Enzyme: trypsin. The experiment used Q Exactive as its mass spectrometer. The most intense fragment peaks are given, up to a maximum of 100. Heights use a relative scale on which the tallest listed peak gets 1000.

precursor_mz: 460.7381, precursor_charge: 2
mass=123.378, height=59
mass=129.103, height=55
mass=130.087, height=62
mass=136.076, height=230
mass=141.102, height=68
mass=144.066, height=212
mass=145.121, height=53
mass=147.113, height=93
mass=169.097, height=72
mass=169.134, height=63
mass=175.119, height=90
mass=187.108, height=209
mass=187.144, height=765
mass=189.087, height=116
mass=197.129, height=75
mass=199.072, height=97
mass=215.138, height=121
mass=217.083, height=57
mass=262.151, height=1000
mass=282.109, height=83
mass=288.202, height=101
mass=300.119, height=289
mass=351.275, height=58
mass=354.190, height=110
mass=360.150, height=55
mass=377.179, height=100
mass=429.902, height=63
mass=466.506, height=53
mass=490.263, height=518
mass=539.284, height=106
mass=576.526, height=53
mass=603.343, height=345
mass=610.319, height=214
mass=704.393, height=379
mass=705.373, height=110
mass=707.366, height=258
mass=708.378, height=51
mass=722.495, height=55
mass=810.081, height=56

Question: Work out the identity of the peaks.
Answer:
175.119,y1+
187.144,int TI-CO
189.087,a2+
197.129,int TI-H2O
199.072,b2-H2O+
215.138,int TI
217.083,b2+
262.151,y2+
300.119,b3-H2O+
360.150,y3-NH3+
377.179,y3+
490.263,y4+
603.343,y5+
704.393,y6+

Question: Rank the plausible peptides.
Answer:
1) DTTIIDSR [firm]

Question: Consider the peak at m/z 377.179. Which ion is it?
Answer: At m/z 377.179 the ion is y3+, which denotes the last 3 residues (DSR), charge 1+.

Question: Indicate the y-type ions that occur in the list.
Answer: y1, y2, y3, y4, y5 and y6.

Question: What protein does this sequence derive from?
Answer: Glutathione hydrolase proenzyme (A0A1S5V3K5), residues 108 to 115 (shared; other genes: 3).

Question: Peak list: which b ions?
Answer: b2.